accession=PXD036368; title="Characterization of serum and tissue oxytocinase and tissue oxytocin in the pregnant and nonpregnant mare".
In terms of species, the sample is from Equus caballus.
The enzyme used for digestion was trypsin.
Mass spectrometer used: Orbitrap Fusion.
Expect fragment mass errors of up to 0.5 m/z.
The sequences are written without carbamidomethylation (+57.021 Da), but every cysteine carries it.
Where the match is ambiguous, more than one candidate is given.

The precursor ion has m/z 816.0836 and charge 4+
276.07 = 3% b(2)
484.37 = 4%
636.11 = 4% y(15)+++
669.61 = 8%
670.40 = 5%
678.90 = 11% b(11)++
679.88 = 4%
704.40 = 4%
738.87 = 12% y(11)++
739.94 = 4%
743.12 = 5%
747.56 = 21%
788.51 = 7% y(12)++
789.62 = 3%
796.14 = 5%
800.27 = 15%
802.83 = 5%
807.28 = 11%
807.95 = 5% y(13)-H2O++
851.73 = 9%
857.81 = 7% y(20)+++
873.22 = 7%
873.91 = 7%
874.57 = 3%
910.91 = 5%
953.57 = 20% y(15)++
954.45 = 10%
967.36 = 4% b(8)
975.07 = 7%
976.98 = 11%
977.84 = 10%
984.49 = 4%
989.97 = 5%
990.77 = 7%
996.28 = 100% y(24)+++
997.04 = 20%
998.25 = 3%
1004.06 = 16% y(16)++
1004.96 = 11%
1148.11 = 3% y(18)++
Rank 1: FQGPTCEM(+15.99)CQTCLGVCAEHKECVQCR
Estimated probability: 0.90
Not ruled out: nothing close
Molecular formula: C128H205N41O45S7 | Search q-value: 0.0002 | Protein's organism: Equus caballus | Precursor neutral mass: 3260.305 Da | Order not fixed by the main ion series: F1-Q2, G3-C6, E7-M8, C9-Q10, C12-G14, C16-R26